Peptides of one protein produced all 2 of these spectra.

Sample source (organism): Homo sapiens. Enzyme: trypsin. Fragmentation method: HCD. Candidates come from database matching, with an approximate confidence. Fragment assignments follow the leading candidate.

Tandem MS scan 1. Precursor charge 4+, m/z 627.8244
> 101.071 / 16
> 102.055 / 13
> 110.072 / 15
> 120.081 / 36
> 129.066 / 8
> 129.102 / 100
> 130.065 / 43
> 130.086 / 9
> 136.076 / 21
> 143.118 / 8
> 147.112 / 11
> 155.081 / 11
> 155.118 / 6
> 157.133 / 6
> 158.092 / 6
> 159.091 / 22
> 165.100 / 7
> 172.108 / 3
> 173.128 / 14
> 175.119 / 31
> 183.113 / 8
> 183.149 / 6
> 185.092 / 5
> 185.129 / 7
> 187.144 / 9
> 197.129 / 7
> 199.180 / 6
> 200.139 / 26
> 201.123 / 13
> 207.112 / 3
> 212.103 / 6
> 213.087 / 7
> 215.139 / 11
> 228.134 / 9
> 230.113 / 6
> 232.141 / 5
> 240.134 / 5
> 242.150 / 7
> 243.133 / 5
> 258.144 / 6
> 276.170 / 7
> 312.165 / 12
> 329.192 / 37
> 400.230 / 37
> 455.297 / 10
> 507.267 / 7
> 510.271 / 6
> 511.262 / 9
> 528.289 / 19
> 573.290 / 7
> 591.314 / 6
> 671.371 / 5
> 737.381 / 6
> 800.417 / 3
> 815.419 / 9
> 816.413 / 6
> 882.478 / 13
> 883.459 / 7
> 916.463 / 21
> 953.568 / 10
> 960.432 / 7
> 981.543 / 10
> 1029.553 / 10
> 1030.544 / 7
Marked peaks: {"y(1)+ +R": 175.119, "y(2)+ +G": 232.141, "y(3)+ +P": 329.192, "y(3)++": 165.100, "y(4)+ +A": 400.230, "y(5)+ +Q": 528.289, "y(7)+ +WT": 815.419, "y(8)+ +T": 916.463, "y(9)+ +I": 1029.553, "b(2)+ +NL": 228.134, "b(4)+ +KV": 455.297, "b(6)+ +TD": 671.371, "b(7)+ +E": 800.417, "y(1)-NH3+": 158.092, "y(3)-NH3+": 312.165, "y(5)-NH3+": 511.262, "b(8)-H2O+": 883.459, "a(2)+": 200.139, "imm. Q": 101.071, "imm. E": 102.055, "imm. F": 120.081, "imm. W": 159.091}
Best candidate: NLKVTDETTDSFKITWTQAPGR
Probability: 0.99
Close rivals: -

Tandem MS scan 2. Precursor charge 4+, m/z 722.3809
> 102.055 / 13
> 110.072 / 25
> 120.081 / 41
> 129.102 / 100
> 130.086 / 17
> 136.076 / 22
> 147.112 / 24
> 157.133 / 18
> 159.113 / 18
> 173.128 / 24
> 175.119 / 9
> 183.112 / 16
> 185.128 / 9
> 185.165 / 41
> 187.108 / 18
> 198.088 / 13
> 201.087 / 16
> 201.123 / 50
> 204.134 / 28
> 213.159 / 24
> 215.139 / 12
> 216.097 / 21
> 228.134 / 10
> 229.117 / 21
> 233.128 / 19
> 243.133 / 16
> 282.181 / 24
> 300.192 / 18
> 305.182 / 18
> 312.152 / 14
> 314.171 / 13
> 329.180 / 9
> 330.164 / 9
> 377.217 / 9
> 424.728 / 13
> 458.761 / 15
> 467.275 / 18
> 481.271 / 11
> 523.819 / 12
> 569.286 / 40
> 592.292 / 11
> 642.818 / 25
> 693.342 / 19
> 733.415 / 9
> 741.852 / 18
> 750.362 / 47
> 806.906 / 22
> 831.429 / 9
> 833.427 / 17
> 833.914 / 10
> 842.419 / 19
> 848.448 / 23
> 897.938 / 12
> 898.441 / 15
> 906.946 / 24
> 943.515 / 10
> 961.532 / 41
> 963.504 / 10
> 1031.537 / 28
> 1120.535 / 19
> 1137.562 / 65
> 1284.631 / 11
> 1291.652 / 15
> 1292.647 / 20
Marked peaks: {"y(1)+ +K": 147.112, "y(2)+ +G": 204.134, "y(3)+ +T": 305.182, "y(11)+": 1137.562, "y(11)++": 569.286, "y(12)+ +F": 1284.631, "y(12)++": 642.818, "y(13)++ +T": 693.342, "y(14)++ +N": 750.362, "y(15)++ +I": 806.906, "y(16)++ +A": 842.419, "y(17)++ +E": 906.946, "b(3)+ +KFT": 377.217, "b(6)+ +KVE": 733.415, "b(7)+ +D": 848.448, "b(7)++": 424.728, "b(8)+ +I": 961.532, "b(8)++": 481.271, "b(23)++": 1291.652, "y(1)-H2O+": 129.102, "y(1)-NH3+": 130.086, "y(2)-NH3+": 187.108, "y(11)-NH3+": 1120.535, "y(14)-NH3++": 741.852, "y(16)-H2O++": 833.427, "y(16)-NH3++": 833.914, "y(17)-H2O++": 897.938, "y(17)-NH3++": 898.441, "b(7)-NH3+": 831.429, "b(8)-H2O+": 943.515, "int(AI-CO)": 157.133, "int(AI)": 185.128, "int(NT-H2O)": 198.088, "int(EA)": 201.087, "int(VE-CO)": 201.123, "int(IE-CO)": 215.139, "int(NT)": 216.097, "int(IN)": 228.134, "int(VE)": 229.117, "int(IE)": 243.133, "int(IEA)": 314.171, "int(INT)": 329.180, "imm. E": 102.055, "imm. F": 120.081, "imm. Y": 136.076}
Best candidate: KFTKVEDIIEAINTFPYRGGSTNTGK
Probability: 0.99
Close rivals: -

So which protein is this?
Collagen alpha-1(XII) chain (COL12A1, Q99715).